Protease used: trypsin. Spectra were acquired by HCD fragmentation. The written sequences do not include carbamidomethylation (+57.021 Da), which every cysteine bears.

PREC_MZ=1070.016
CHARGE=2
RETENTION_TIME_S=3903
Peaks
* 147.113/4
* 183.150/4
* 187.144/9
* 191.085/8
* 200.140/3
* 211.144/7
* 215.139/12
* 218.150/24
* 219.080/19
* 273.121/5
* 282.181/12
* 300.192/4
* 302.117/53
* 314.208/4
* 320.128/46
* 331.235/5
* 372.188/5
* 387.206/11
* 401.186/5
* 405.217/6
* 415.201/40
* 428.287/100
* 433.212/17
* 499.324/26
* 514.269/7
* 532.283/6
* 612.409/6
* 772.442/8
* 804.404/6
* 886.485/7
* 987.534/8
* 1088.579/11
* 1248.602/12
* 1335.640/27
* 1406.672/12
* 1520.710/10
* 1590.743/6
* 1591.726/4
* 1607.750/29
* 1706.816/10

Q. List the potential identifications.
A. {"SMTIVSNASCTTNCLAPLAK": "99%"}

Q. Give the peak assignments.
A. 428.287: y4 | 302.117: b3-H2O | 320.128: b3 | 415.201: b4-H2O | 1607.750: y15 | 1335.640: y12 | 499.324: y5 | 218.150: y2 | 219.080: b2 | 433.212: b4 | 215.139: internal TI | 1248.602: y11 | 282.181: internal LAP | 1406.672: y13 | 1088.579: y10 | 1520.710: y14 | 1706.816: y16 | 187.144: internal TI-CO | 191.085: a2 | 987.534: y9 | 772.442: y7 | 886.485: y8 | 514.269: b5-H2O | 211.144: internal PL | 612.409: y6 | 532.283: b5 | 1590.743: y15-NH3 | 405.217: a4 | 331.235: y3 | 273.121: internal SNA | 372.188: internal VSNA | 147.113: y1 | 183.150: internal PL-CO | 314.208: y3-NH3 | 300.192: internal IVS | 200.140: y2-H2O

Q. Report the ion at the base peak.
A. What appears at m/z 428.287 is y4, namely the last 4 residues (PLAK), charge 1+.

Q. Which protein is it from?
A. glyceraldehyde-3-phosphate dehydrogenase (phosphorylating) (A2T0P5, Leucoraja erinaceus), residues 96 to 115.

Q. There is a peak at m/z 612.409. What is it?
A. At m/z 612.409 the ion is y6, which denotes the last 6 residues (LAPLAK), charge 1+.